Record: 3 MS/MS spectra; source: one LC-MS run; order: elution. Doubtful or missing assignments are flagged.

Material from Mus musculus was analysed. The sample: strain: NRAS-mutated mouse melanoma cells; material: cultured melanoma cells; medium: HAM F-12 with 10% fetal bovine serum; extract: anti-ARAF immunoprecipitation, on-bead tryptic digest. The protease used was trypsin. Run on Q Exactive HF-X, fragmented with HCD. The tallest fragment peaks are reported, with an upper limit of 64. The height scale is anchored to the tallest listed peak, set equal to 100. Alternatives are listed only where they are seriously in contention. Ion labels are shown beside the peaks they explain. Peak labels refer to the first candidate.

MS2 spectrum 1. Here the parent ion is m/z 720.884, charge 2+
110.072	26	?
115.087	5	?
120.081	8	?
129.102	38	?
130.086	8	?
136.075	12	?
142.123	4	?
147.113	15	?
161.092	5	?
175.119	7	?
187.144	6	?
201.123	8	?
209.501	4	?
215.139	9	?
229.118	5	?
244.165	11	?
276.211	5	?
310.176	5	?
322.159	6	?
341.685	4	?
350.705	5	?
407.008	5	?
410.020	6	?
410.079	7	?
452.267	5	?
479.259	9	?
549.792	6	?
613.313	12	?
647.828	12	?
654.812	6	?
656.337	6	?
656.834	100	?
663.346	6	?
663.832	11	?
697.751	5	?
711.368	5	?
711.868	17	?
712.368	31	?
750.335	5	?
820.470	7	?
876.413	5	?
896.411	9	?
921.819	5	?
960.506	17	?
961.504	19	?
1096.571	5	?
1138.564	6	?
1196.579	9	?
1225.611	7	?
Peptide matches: no reliable match

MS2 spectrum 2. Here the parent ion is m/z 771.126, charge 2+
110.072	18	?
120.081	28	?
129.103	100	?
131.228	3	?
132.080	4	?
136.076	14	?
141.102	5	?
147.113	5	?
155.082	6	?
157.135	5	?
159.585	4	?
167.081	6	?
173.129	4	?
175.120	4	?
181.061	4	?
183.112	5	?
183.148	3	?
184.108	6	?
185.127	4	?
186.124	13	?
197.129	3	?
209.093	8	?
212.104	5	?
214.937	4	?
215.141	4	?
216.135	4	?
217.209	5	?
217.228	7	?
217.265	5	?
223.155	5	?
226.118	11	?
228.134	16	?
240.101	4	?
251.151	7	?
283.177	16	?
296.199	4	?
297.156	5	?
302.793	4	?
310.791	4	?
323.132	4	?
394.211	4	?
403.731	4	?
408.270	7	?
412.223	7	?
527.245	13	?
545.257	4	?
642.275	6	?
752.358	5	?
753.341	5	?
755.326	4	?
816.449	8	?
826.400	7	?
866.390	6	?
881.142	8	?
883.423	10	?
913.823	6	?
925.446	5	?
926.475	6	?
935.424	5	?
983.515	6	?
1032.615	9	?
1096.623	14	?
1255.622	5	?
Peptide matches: no confident match

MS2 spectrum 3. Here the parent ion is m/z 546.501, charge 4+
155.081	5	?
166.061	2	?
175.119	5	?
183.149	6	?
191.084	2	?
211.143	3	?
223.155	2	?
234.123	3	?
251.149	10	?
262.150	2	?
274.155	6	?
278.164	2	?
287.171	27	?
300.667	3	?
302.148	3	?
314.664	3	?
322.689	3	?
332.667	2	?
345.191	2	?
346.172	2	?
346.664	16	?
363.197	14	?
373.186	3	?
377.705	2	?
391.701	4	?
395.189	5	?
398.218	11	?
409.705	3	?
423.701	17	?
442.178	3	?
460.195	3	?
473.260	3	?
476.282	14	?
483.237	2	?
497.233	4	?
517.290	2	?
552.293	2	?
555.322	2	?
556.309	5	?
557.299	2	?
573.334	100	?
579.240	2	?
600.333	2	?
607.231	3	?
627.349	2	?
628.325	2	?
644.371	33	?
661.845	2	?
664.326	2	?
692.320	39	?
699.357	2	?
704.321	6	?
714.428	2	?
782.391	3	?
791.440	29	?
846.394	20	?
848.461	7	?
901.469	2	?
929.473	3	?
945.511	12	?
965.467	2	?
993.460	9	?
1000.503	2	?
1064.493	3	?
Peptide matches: none found